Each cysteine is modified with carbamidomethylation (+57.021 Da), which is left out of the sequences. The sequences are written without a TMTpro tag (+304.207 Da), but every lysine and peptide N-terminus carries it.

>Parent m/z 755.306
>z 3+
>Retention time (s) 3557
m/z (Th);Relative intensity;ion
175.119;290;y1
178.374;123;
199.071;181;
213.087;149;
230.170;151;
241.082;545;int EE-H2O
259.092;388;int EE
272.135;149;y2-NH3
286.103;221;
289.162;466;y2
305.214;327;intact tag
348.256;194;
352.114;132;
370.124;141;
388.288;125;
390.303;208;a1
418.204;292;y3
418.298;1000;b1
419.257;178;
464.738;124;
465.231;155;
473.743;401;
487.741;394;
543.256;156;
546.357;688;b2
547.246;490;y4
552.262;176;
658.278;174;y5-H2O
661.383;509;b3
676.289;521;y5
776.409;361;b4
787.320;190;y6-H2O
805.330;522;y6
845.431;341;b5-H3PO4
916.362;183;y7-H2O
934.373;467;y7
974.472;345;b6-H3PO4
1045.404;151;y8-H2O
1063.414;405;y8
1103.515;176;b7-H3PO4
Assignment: IQDDS[Phospho]EEEEEEEENR - almost certain, 99%
Species: Mus musculus; Measured neutral mass: 2262.896 Da; Residues the ladder does not order: S5-E7

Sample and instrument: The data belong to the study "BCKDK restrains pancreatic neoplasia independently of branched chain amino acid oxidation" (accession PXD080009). The sample comes from Mus musculus. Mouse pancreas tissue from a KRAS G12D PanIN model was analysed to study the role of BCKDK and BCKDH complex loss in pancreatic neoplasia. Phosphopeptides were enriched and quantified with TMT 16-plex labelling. Sample details: material: pancreas tissue; extract: phosphopeptide enrichment (Fe-NTA). Proteolytic enzyme: trypsin. Mass spectrometer Orbitrap Fusion Lumos, fragmentation HCD.